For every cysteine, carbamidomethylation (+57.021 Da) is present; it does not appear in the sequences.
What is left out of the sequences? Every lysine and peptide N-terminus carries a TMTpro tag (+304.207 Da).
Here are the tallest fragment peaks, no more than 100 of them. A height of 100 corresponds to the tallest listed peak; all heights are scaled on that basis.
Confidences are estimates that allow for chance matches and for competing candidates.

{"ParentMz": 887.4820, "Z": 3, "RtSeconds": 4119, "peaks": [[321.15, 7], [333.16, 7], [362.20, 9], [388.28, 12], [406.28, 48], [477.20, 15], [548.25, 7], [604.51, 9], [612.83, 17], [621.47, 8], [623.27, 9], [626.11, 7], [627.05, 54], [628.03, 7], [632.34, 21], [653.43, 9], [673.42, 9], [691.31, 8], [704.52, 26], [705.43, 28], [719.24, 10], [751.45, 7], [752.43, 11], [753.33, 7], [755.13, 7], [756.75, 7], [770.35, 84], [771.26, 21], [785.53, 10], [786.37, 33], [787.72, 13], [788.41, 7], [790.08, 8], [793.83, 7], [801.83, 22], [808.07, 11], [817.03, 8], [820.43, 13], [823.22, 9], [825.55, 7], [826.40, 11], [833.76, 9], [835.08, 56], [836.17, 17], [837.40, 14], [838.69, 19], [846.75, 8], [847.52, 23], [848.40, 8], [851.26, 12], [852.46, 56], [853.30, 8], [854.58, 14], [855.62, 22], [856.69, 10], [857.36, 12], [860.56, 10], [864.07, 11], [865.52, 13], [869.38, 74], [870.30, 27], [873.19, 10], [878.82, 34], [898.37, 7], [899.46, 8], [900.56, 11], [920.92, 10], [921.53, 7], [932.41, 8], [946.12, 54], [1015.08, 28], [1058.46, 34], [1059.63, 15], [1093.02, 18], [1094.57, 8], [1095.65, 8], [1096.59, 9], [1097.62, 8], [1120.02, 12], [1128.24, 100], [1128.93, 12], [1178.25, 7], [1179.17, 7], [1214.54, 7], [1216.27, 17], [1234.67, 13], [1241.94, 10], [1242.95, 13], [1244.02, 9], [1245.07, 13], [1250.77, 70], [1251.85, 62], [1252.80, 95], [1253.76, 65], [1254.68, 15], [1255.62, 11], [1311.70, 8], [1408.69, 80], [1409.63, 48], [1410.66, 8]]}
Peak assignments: 406.28 [b1], 477.20 [y4], 627.05 [b6++], 632.34 [b3], 673.42 [y6], 752.43 [b9++ or y7-H2O], 770.35 [y7], 771.26 [y7 M+1], 820.43 [b5], 898.37 [y8], 920.92 [y14++], 946.12 [b12++], 1015.08 [y16++], 1058.46 [y9], 1059.63 [y9 M+1], 1128.24 [y18++], 1234.67 [b18-H2O++ or b6-H2O], 1252.80 [b6], 1253.76 [b6 M+1], 1311.70 [y12], 1408.69 [y13], 1409.63 [y13 M+1]
ID: TPESTKPGPVCQPPVSQSR, secure
Modifications: only the fixed ones | Formula: C102[13C]14H192N28[15N]4O36S | Theoretical neutral mass: 2659.4249 Da | Precursor error: -0.3 ppm | Explained intensity: 41% | Source protein: Ankyrin repeat domain-containing protein 40 (ANKRD40, Q6AI12) | Protein's organism: Homo sapiens | Precursor neutral mass: 2659.424 Da | Residues whose order the peaks leave open: P2-E3, S4-T5, G8-V10, P14-V15, S16-R19

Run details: Sample from Homo sapiens. The sample: strain: HEK293; material: streptavidin pulldown of cell lysate; extract: biotinylated proteins (BASU proximity labelling, streptavidin enrichment); mixed conditions: ZIKV sfRNA-BoxB or control RNA motif, Zika virus or mock infection. Proteolysis was carried out with trypsin. Instrument: Q Exactive HF, CID. The fragment scans are low resolution (about ±0.5 m/z).